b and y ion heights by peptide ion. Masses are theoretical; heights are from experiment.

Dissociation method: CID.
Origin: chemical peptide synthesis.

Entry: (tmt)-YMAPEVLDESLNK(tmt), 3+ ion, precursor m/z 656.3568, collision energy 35
245.663 5 y2 2+
345.721 2 y4 2+
376.276 29 y1
393.234 2 b1
410.242 2 y5 2+
467.756 2 y6 2+
490.319 100 y2
524.274 7 b2
573.832 4 y8 2+
595.311 17 b3
603.403 20 y3
638.353 24 y9 2+
686.880 3 y10 2+
690.435 21 y4
692.364 3 b4
722.398 2 y11 2+
787.919 6 y12 2+
819.477 5 y5
821.406 18 b5
920.475 21 b6
934.504 4 y6
1033.559 19 b7
1148.586 2 b8
1277.629 2 b9

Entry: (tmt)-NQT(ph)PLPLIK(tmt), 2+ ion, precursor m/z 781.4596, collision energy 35
344.213 4 b1
376.276 19 y1
472.272 4 b2
489.360 4 y2
653.286 5 b3
699.497 22 y4
863.423 9 b5
909.633 100 y6
1073.559 3 b7
1186.643 7 b8

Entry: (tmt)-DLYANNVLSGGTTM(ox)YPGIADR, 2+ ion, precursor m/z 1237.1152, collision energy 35
458.281 18 b2
621.345 36 b3
628.341 55 y6
692.382 27 b4
791.405 18 y7
806.425 27 b5
920.468 45 b6
1019.536 55 b7
1132.620 55 b8
1197.557 100 y11
1219.652 36 b9
1254.578 9 y12
1341.610 27 y13
1454.694 18 y14
1781.849 9 y17

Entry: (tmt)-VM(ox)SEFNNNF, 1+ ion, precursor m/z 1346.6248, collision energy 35
476.274 9 b2
508.215 1 y4
563.306 8 b3
655.283 4 y5
692.349 45 b4
784.326 1 y6
839.417 40 b5
871.358 4 y7
953.460 48 b6
1018.393 9 y8
1067.503 61 b7
1181.546 100 b8

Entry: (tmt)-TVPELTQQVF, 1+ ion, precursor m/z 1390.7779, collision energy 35
430.286 13 b2
656.382 24 b4
769.466 24 b5
870.513 21 b6
961.499 22 y8
998.572 30 b7
1060.567 4 y9
1126.631 88 b8
1225.699 100 b9

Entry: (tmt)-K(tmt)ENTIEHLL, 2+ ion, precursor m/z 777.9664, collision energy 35
382.245 3 y3
466.284 2 b4 2+
511.287 1 y4
522.826 5 b5 2+
587.428 34 b1
655.877 100 b7 2+
712.419 45 b8 2+
716.471 3 b2
830.514 1 b3
839.462 1 y7
931.561 2 b4
1044.645 7 b5
1173.688 16 b6

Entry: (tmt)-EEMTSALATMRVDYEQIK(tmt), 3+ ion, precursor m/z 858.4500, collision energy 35
376.276 33 y1
488.255 11 b2
489.360 11 y2
617.418 22 y3
725.865 44 b11 2+
746.461 11 y4
756.408 11 y10 2+
791.927 22 y11 2+
807.376 22 b5
832.913 100 b13 2+
878.413 33 b6
909.524 56 y5
978.966 22 b15 2+
991.497 22 b7
1024.551 11 y6
1043.547 44 y16 2+
1062.534 11 b8
1099.537 44 b17 2+
1108.069 33 y17 2+
1123.620 11 y7

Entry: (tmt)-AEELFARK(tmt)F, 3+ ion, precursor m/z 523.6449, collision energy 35
166.086 3 y1
301.207 6 b1
340.226 3 y3 2+
375.745 6 y4 2+
430.250 26 b2
449.279 11 y5 2+
505.821 100 y6 2+
559.292 71 b3
570.342 43 y7 2+
634.864 20 y8 2+
672.377 51 b4
819.445 12 b5
890.482 9 b6

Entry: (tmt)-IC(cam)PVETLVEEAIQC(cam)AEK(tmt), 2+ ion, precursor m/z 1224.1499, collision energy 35
343.254 4 b1
376.276 26 y1
503.285 33 b2
505.318 22 y2
576.355 28 y3
600.338 6 b3
699.406 27 b4
703.363 2 y10 2+
736.386 53 y4
810.429 1 y12 2+
828.449 64 b5
864.445 43 y5
874.951 3 y13 2+
929.496 54 b6
977.529 52 y6
1042.580 76 b7
1048.566 79 y7
1141.649 100 b8
1177.608 70 y8
1270.691 63 b9
1306.651 79 y9
1399.734 48 b10
1405.719 57 y10
1470.771 60 b11
1518.803 27 y11
1583.855 47 b12
1619.851 46 y12
1711.914 18 b13
1748.894 29 y13
1847.962 2 y14
1871.944 10 b14
1942.982 12 b15
1945.015 68 y15

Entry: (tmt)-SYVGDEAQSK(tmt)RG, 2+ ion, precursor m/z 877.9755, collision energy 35
317.202 5 b1
480.266 16 b2
502.788 20 y7 2+
560.301 1 y8 2+
579.334 12 b3
588.812 1 y9 2+
589.398 6 y3
636.355 7 b4
638.346 1 y10 2+
676.430 10 y4
719.878 4 y11 2+
751.382 100 b5
762.409 4 b10 2+
804.489 6 y5
840.459 33 b11 2+
951.462 4 b7
1004.569 76 y7
1079.521 5 b8
1119.596 4 y8
1166.553 1 b9
1176.617 20 y9
1275.685 10 y10
1438.749 6 y11

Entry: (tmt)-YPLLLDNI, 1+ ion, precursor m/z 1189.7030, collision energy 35
393.234 12 b1
490.286 3 b2
587.340 1 y5
603.370 17 b3
716.454 31 b4
797.477 29 y7
829.539 29 b5
944.565 100 b6
1058.608 28 b7

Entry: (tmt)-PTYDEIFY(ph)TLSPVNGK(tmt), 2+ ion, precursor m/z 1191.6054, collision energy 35
376.276 34 y1
428.271 9 b2
433.297 42 y2
522.816 3 y8 2+
547.340 21 y3
591.334 12 b3
644.331 1 y9 2+
646.409 19 y4
706.361 100 b4
717.865 6 y10 2+
743.461 89 y5
774.407 4 y11 2+
830.493 64 y6
835.404 63 b5
896.442 5 y13 2+
943.577 22 y7
948.488 44 b6
977.974 5 y14 2+
1028.498 14 y15 2+
1044.625 39 y8
1095.556 44 b7
1287.655 28 y9
1338.586 37 b8
1434.723 26 y10
1439.633 18 b9
1547.807 29 y11
1552.717 22 b10
1639.749 15 b11
1676.850 20 y12
1736.802 18 b12
1791.877 10 y13
1835.871 12 b13
1949.914 11 b14
1954.940 4 y14

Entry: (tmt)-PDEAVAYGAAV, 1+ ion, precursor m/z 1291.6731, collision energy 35
442.250 23 b2
571.292 21 b3
642.330 33 b4
741.398 60 b5
812.435 75 b6
975.498 83 b7
1032.520 46 b8
1103.557 100 b9
1174.594 99 b10

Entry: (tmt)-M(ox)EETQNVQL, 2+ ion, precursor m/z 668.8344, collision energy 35
260.160 27 y2
359.229 4 y3
473.272 4 y4
601.330 2 y5
635.291 8 b3
702.378 4 y6
736.339 8 b4
864.397 16 b5
978.440 18 b6
1077.508 100 b7